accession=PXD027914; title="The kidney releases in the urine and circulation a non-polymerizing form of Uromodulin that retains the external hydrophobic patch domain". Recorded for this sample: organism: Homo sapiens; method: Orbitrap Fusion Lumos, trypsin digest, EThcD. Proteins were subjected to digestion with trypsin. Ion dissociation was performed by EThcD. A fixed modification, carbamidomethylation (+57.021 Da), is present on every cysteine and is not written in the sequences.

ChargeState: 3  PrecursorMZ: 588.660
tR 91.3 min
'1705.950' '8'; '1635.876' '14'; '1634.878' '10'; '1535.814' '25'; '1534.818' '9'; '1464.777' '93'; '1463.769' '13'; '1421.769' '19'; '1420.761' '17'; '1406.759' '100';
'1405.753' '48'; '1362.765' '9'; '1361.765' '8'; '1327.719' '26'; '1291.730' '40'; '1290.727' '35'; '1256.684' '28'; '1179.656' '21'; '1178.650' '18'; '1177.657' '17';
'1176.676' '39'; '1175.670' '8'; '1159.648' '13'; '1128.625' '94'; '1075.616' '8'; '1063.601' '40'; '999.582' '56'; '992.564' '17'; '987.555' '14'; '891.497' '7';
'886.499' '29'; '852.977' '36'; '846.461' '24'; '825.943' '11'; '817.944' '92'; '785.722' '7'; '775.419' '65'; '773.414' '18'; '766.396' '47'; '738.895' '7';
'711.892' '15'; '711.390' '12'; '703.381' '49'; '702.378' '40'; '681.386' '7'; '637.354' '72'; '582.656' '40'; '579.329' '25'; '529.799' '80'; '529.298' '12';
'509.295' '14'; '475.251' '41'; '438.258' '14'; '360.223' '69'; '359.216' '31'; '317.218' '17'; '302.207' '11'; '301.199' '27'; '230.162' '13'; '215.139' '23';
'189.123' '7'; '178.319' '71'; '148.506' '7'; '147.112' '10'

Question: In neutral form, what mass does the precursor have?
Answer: Applying (m/z − 1.00728) × 3 yields 1762.958 Da.

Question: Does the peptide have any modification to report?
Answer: No, there is none to report.

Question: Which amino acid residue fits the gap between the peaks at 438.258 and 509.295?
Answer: The gap is 71.037, which matches alanine (A), residue mass 71.037.

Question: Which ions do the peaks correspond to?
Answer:
  147.112 y(1)
  215.139 b(2)
  230.162 z(2)
  301.199 z(3)
  302.207 z(3)+H
  317.218 y(3)
  359.216 c(3)-H
  360.223 c(3)
  438.258 z(4)
  475.251 c(4)
  509.295 z(5)
  582.656 precursor-H2O+++
  637.354 z(6)
  702.378 c(6)
  703.381 z(13)++
  711.390 y(13)++
  711.892 y(13)++ M+1
  766.396 z(7)
  773.414 c(7)
  775.419 y(14)++
  817.944 c(15)++
  825.943 y(15)++
  886.499 c(8)
  992.564 z(9)
  999.582 c(9)
  1063.601 z(10)
  1128.625 c(10)
  1178.650 z(11)+H
  1179.656 z(11)+H M+1
  1256.684 c(11)
  1290.727 z(12)
  1291.730 z(12)+H
  1327.719 c(12)
  1405.753 z(13)
  1406.759 z(13)+H
  1421.769 y(13)
  1463.769 c(13)-H
  1464.777 c(13)
  1534.818 z(14)+H
  1535.814 c(14)
  1634.878 c(15)
  1635.876 z(15)+H

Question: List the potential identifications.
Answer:
1) LTQDLNALIEQAHAVK 0.99

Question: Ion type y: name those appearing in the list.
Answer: y1, y3, y13, y14 and y15.